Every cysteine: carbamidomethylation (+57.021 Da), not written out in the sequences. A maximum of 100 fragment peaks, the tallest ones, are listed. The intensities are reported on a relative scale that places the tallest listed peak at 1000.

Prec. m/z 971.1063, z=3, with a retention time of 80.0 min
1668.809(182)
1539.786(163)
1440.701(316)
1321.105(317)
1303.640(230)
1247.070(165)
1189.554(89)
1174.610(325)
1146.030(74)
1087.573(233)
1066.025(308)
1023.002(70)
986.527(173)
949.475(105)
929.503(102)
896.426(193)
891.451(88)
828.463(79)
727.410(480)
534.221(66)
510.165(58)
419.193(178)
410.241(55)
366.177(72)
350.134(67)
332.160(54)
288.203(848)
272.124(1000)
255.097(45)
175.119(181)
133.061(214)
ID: DK(+27.99)FDSCSFDLEVHESTGTTPNIDIR
Est. probability: 50%
Could also be: (+27.99)-DKFDSCSFDLEVHESTGTTPNIDIR - 40%
Positional isomers that this scan does not fully resolve.
Source protein: Myosin-binding protein C, slow-type (Mybpc1, A0A571BEN1); Neutral mass: 2910.297 Da
Peaks accounted for for the leading candidate: y1+ (175.12), b2-NH3+ (255.10), b2+ (272.12), y2+ (288.20), int FDS (350.13), int EVH (366.18), b3+ (419.19), int FDSC (510.17), b4+ (534.22), y6+ (727.41), y7+ (828.46), y16++ (891.45), y8+ (929.50), y9+ (986.53), y19++ (1066.03), y10+ (1087.57), y20++ (1146.03), y11+ (1174.61), y21++ (1189.55), y22++ (1247.07), y12+ (1303.64), y13+ (1440.70), y14+ (1539.79), y15+ (1668.81)

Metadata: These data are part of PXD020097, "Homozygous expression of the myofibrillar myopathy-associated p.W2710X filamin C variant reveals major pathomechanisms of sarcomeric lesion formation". Species of origin: Mus musculus. The sample: material: soleus muscle fiber sarcoplasm, laser-microdissected; extract: tryptic digest. Digestion: trypsin. The mass spectrometer used for acquisition was Q Exactive.